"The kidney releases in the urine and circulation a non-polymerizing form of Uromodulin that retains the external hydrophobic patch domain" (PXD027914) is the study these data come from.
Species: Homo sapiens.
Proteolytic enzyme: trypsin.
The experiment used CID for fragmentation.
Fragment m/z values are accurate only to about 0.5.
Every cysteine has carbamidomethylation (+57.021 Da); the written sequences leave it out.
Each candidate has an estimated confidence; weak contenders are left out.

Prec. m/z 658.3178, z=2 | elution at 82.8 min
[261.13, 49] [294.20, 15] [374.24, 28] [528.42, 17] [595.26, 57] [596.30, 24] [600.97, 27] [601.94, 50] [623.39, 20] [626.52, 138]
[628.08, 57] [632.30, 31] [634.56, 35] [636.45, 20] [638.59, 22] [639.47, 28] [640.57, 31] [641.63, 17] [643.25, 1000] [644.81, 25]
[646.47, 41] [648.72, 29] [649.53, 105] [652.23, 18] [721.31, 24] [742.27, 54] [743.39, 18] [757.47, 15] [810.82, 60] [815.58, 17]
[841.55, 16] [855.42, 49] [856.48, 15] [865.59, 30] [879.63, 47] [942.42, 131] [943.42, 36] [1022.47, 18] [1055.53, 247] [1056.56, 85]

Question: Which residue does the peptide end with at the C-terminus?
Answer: That is lysine (K).

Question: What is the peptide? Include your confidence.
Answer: LM(ox)LSLM(ox)GDEFK (prob. 99%)

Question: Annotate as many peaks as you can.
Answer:
- b2, 261.13
- y2, 294.20
- b3, 374.24
- y5, 595.26
- y5 M+1, 596.30
- y10^2, 601.94
- precursor-18^2, 649.53
- b6, 721.31
- y6, 742.27
- y6 M+1, 743.39
- y7, 855.42
- y7 M+1, 856.48
- y8, 942.42
- y8 M+1, 943.42
- b9, 1022.47
- y9, 1055.53
- y9 M+1, 1056.56

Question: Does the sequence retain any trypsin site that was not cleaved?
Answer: Missed sites: 0.